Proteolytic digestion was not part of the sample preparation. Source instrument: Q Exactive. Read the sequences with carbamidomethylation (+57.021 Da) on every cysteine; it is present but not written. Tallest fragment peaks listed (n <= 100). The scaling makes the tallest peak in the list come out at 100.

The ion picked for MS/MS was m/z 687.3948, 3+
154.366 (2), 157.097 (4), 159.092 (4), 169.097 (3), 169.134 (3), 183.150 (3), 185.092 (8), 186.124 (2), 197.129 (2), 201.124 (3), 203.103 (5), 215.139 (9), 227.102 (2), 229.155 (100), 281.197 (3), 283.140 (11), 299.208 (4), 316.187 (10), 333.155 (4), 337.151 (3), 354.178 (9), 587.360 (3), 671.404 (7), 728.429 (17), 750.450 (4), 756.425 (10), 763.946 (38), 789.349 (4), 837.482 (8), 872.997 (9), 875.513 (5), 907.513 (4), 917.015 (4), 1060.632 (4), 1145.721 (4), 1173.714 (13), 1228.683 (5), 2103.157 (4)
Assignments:
157.097,internal SP-CO
169.097,b2-NH3
169.134,internal PV-CO
185.092,internal SP
186.124,b2
197.129,internal PV
229.155,y2
281.197,b3-H2O
283.140,internal PAN
299.208,b3
316.187,y3
333.155,internal NAF
354.178,internal PANA
587.360,b10²⁺
671.404,b12²⁺
728.429,b13²⁺
763.946,b14²⁺
837.482,b15²⁺
872.997,b16²⁺
907.513,b17-H2O²⁺
1060.632,b9
1145.721,a10
1173.714,b10
1228.683,y12-H2O
Proposed peptide: KGIPVYRFVLPANAFASPL 0.99
Mods: none
Chemical formula: C100H154N24O23
Calculated monoisotopic mass: 2059.1619 Da
Mass error: +0.3 ppm
Explained intensity: 81%
Cleavages seen: 10 of 18
From protein: Platelet glycoprotein 4 (Cd36, Q08857)
Protein positions: 286-304
Protein's organism: Mus musculus
Measured neutral mass: 2059.163 Da